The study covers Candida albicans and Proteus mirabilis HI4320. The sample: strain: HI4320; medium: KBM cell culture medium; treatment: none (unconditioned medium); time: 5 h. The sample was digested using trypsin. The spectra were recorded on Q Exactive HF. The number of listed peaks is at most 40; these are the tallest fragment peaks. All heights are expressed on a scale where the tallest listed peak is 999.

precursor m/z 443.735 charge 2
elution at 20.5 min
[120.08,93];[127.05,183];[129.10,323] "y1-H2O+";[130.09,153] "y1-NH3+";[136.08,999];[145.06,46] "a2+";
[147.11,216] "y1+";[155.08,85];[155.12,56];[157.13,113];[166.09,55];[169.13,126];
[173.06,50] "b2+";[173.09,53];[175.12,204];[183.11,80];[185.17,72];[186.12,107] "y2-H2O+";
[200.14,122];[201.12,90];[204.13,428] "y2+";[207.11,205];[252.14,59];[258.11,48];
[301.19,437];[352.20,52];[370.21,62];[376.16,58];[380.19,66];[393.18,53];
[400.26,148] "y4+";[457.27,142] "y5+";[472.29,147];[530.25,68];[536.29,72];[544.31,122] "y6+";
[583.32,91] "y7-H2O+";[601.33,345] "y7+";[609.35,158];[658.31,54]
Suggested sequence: GDLGSGPVGK, almost certain
Monoisotopic mass: 885.4556 Da
Matched intensity: 36%
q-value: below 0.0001
Organism: Proteus mirabilis
Observed mass: 885.455 Da